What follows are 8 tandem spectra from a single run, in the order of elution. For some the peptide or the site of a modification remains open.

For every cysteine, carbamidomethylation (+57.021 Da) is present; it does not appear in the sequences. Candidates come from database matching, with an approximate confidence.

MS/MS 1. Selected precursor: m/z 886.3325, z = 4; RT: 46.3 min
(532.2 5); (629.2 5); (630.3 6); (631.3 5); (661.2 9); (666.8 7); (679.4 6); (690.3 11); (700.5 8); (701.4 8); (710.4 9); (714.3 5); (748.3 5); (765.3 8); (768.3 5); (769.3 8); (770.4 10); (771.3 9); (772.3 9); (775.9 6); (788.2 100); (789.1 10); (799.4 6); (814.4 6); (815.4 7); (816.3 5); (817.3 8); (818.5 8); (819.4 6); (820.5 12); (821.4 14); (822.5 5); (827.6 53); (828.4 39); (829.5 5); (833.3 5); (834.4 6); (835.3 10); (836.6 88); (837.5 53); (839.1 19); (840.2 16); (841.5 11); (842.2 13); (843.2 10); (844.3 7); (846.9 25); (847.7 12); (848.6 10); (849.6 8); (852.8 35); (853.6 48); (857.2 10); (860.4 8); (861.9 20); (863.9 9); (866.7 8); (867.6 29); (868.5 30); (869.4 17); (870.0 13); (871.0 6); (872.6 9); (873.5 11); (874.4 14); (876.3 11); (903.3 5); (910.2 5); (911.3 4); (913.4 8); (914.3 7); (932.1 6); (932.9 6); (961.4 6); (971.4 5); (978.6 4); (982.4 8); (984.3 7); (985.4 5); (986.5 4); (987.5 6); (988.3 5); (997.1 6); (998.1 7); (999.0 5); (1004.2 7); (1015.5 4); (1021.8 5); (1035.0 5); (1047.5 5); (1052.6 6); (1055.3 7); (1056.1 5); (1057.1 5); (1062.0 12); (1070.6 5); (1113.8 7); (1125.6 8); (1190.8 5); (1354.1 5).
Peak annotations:
861.9	p-H3PO4++++
690.3	y7
835.3	b10
661.2	b8
710.4	y13++
932.9	y17++
532.2	y5
748.3	b9
Putative IDs:
1. EGGGDSSASSPTEEEQEQGEMSACS[Phospho]DEGTAQEGK selected as M+1 (prob. 0.65)
2. EGGGDSSASSPTEEEQEQGEMSACSDEGT[Phospho]AQEGK selected as M+1 (prob. 0.10)
3. EGGGDSSASSPTEEEQEQGEMS[Phospho]ACSDEGTAQEGK selected as M+1 (prob. 0.10)

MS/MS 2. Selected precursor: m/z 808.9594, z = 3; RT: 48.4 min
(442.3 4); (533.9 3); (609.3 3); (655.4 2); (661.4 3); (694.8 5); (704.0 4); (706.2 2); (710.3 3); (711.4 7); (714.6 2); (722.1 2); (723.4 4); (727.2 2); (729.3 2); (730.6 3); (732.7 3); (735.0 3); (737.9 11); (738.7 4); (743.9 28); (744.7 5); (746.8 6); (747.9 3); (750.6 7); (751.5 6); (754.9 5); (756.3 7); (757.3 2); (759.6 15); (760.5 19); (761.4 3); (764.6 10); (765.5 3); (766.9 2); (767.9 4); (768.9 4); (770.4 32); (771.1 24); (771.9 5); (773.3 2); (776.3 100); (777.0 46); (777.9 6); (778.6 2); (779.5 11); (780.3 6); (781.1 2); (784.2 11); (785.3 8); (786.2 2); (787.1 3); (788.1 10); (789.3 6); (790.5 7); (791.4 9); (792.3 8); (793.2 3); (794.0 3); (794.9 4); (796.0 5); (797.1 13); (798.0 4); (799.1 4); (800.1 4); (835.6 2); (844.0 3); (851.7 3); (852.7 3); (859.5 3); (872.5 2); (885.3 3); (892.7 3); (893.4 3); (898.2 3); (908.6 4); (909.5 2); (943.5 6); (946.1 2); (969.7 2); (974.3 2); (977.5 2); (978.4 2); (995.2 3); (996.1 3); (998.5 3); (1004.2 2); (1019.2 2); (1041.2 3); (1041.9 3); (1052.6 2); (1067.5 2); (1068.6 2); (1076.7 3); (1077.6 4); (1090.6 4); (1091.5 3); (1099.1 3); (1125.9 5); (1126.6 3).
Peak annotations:
776.3	p-H3PO4+++
743.9	b12++
759.6	y12++
779.5	b7
723.4	y6
442.3	y4
Putative IDs:
1. RASYDSVEDS[Phospho]S[Phospho]ESENS[Phospho]PVAR (prob. 0.50)
2. RAS[Phospho]YDSVEDSS[Phospho]ESENS[Phospho]PVAR (prob. 0.10)
3. RASYDS[Phospho]VEDSS[Phospho]ESENS[Phospho]PVAR (prob. 0.05)
4. RASYDSVEDS[Phospho]SES[Phospho]ENS[Phospho]PVAR (prob. 0.05)

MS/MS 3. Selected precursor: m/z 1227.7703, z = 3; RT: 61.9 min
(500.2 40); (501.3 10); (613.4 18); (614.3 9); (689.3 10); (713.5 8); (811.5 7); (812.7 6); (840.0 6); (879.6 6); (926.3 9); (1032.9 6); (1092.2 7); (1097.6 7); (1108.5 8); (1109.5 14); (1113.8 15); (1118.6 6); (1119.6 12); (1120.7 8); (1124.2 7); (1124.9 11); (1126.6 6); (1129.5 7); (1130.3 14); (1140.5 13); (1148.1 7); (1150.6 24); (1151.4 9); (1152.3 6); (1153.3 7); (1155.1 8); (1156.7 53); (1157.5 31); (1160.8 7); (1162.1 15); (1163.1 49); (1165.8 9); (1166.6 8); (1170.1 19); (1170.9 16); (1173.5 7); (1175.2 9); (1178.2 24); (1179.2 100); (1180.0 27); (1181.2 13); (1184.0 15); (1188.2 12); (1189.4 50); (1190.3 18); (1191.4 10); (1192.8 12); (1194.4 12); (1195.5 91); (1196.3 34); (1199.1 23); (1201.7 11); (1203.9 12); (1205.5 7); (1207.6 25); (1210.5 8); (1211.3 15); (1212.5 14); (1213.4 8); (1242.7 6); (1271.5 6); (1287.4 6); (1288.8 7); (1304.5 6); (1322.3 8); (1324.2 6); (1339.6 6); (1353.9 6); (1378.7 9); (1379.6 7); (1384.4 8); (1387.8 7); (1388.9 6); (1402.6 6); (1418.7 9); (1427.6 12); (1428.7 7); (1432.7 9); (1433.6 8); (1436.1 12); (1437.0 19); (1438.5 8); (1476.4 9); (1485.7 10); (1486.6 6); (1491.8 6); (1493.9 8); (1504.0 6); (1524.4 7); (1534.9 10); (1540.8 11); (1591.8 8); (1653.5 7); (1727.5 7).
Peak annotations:
1195.5	p-H3PO4+++
500.2	y4
1157.5	y20-H3PO4++
613.4	y5
1130.3	b18++
1140.5	y19++
1436.1	b23++
1540.8	y25++
1534.9	b25++
1485.7	b24++
501.3	y4 13C
1476.4	b24-H2O++
614.3	y5 13C
1384.4	b11-H2O
1322.3	b22-H3PO4++
811.5	y7
1173.5	b10-H3PO4
1402.6	b11
1304.5	b11-H3PO4
1271.5	b10
Putative IDs:
1. EVEEDS[Phospho]EDEEMS[Phospho]EDEDDSS[Phospho]GEEEVVIPQKK (prob. 0.30)
2. EVEEDS[Phospho]EDEEMS[Phospho]EDEDDS[Phospho]SGEEEVVIPQKK (prob. 0.25)
3. EVEEDS[Phospho]EDEEMSEDEDDS[Phospho]S[Phospho]GEEEVVIPQKK (prob. 0.20)

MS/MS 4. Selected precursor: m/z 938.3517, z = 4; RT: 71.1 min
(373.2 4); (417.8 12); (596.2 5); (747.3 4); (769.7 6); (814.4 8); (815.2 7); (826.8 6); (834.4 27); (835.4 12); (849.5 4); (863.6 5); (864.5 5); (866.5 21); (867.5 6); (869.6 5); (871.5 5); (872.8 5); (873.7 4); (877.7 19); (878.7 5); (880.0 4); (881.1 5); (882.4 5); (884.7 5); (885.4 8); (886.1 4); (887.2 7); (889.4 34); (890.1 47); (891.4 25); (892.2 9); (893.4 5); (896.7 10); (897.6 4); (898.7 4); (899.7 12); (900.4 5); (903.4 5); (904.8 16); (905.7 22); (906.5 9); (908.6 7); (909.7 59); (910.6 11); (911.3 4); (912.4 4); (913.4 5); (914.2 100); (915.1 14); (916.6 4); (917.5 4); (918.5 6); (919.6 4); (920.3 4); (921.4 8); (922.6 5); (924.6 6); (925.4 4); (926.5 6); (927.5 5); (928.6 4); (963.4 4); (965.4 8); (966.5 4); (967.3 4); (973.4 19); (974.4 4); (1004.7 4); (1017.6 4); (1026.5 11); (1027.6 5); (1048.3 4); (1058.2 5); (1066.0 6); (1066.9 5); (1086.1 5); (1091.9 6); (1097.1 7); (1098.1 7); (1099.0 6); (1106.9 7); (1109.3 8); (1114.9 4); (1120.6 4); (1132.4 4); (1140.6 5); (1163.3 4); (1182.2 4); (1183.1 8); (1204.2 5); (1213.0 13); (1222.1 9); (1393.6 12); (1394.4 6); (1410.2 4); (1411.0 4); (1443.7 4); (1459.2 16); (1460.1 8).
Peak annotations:
914.2	p-H3PO4++++
834.4	y7
1459.2	b26++
835.4	y7 13C
1393.6	b25++
417.8	y7++
1410.2	b26-H3PO4++
1017.6	b20-H3PO4++
Putative IDs:
1. GPSS[Phospho]QEDESGGLEDS[Phospho]PDRGACST[Phospho]PEMPQFESVK (prob. 0.15)
2. GPS[Phospho]SQEDESGGLEDS[Phospho]PDRGACST[Phospho]PEMPQFESVK (prob. 0.15)
3. GPSSQEDESGGLEDS[Phospho]PDRGACS[Phospho]T[Phospho]PEMPQFESVK (prob. 0.10)
4. GPSS[Phospho]QEDESGGLEDSPDRGACS[Phospho]T[Phospho]PEMPQFESVK (prob. 0.05)

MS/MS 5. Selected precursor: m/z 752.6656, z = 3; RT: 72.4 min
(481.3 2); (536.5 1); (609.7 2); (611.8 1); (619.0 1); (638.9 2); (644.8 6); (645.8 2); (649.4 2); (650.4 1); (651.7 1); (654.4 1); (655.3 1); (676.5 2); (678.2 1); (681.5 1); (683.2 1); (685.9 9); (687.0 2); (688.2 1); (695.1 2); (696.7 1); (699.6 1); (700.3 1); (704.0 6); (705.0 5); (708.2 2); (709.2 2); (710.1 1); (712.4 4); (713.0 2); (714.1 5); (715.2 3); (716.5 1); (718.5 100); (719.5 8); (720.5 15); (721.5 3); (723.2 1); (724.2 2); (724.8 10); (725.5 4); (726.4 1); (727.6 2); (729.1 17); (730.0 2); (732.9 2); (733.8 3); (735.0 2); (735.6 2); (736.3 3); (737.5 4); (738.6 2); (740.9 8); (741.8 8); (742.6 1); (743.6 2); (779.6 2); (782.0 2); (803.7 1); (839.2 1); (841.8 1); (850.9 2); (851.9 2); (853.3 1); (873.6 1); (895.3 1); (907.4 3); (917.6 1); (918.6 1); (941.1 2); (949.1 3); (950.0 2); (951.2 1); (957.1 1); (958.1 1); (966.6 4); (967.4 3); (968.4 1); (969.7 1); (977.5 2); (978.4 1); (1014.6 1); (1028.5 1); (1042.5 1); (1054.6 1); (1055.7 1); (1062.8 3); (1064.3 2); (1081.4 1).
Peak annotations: no assignments
Putative IDs: unassigned

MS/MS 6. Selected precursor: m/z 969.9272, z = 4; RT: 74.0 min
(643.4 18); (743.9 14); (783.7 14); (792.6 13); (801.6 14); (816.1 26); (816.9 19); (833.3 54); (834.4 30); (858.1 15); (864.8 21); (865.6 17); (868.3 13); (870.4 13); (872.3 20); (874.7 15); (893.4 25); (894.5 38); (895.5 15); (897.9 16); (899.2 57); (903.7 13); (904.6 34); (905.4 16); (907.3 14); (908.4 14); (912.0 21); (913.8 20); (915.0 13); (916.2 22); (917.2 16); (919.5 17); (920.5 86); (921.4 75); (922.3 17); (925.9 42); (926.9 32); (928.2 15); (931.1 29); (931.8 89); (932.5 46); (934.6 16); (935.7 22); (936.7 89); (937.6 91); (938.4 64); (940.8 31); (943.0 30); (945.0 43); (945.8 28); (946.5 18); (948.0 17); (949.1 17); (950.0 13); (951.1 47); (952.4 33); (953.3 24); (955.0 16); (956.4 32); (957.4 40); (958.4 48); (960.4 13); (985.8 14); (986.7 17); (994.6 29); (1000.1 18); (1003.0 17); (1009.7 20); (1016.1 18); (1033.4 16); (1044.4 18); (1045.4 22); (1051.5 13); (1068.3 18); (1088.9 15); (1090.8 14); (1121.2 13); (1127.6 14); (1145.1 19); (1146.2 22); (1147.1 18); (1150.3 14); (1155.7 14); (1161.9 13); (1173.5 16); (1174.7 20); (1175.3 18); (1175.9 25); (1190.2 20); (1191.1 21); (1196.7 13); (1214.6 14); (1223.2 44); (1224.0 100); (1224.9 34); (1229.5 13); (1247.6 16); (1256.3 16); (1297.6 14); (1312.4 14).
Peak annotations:
920.5	y8
833.3	y7
834.4	y7 13C
994.6	y18++
1033.4	y9
1214.6	b11
1229.5	b23++
Putative IDs:
1. APS[Phospho]PEPPTEEVAAETNSTPDDLEAQDALSPETTEEK selected as M+1 (prob. 0.75)
2. APSPEPPT[Phospho]EEVAAETNSTPDDLEAQDALSPETTEEK selected as M+1 (prob. 0.10)

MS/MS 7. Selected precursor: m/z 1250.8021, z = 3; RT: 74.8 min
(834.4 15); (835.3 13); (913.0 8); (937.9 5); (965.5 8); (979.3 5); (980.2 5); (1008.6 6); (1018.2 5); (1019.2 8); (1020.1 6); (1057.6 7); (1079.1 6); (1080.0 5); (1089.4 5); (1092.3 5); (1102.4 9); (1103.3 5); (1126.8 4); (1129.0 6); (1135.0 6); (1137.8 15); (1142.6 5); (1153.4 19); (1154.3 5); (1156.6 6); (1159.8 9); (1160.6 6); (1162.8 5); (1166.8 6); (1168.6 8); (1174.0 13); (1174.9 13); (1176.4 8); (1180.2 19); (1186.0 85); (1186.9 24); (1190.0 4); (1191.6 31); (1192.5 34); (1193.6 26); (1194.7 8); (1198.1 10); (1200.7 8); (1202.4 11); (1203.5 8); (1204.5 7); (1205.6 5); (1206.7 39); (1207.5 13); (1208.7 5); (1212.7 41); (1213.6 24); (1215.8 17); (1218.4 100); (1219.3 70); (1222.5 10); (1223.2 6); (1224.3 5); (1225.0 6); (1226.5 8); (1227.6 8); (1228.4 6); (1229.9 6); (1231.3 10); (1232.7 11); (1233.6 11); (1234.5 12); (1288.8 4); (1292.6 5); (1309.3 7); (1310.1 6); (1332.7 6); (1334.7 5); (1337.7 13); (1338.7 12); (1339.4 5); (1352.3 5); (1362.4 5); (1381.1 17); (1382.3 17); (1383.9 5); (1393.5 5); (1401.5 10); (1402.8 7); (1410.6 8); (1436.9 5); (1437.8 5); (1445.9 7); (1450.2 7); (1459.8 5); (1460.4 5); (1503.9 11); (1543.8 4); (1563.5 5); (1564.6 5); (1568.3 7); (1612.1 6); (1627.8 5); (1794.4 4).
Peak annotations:
1218.4	p-H3PO4+++
1186.0	b21++
1191.6	y10
1381.1	y25++
834.4	y7
1337.7	y24++
1102.4	y19++
1159.8	y20++
965.5	y8
1057.6	b20-H3PO4++
1229.9	b22++
1393.5	b25++
979.3	b9-H3PO4
1292.6	y11
Putative IDs:
1. GPS[Phospho]S[Phospho]QEDESGGLEDS[Phospho]PDRGACSTPEMPQFESVK (prob. 0.60)
2. GPSS[Phospho]QEDES[Phospho]GGLEDS[Phospho]PDRGACSTPEMPQFESVK (prob. 0.05)

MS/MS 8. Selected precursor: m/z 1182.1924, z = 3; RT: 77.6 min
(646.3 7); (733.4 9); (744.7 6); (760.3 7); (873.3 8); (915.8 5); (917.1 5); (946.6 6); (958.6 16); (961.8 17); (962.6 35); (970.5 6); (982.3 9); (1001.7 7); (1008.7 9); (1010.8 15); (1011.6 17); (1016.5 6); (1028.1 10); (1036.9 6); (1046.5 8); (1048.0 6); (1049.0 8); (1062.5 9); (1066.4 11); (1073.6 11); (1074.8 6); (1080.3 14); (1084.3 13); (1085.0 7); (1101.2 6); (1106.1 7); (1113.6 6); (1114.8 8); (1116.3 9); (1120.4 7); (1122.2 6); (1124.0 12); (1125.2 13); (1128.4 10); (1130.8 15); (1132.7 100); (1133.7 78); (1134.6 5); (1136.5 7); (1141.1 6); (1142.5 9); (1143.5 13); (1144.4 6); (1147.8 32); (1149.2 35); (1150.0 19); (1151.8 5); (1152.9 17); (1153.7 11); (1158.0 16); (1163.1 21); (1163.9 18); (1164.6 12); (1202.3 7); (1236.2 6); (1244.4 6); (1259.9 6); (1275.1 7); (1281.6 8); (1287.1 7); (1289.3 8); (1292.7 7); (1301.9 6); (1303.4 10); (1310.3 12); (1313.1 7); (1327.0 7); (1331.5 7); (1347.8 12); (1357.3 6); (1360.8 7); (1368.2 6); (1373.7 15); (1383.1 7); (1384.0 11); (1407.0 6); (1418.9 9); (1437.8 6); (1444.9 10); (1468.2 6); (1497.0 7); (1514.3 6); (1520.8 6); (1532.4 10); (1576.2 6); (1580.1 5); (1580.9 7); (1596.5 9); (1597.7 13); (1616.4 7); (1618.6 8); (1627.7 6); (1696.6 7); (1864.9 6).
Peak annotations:
1149.2	p-H3PO4+++
1073.6	y10
1128.4	b20++
873.3	y8
1287.1	b24-H3PO4++
760.3	y7
646.3	y6
1360.8	y13
1074.8	y10 13C
1236.2	b22++
1580.1	y28++
Putative IDs:
1. AELAPETTET[Phospho]PVET[Phospho]PETVQATDLSLNPEEGSK selected as M+1 (prob. 0.30)
2. AELAPETTETPVET[Phospho]PET[Phospho]VQATDLSLNPEEGSK selected as M+1 (prob. 0.10)
3. AELAPETT[Phospho]ETPVET[Phospho]PETVQATDLSLNPEEGSK selected as M+1 (prob. 0.10)
4. AELAPET[Phospho]TETPVET[Phospho]PETVQATDLSLNPEEGSK selected as M+1 (prob. 0.10)

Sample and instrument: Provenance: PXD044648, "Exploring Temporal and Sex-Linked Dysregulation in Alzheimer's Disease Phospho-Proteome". Organism of origin: Mus musculus. Global hippocampal phosphoproteome profiling of the 5XFAD familial Alzheimer's disease mouse model versus wild-type mice across three ages (three, six and nine months) with equal numbers of males and females. These runs belong to the nine-month time point. Sample conditions: material: hippocampus; time: 9 months of age; extract: TiO2-enriched phosphopeptides. Proteins were subjected to digestion with trypsin. Instrument: LTQ Orbitrap Elite, CID. MS2 resolution: low (0.5 m/z tolerance).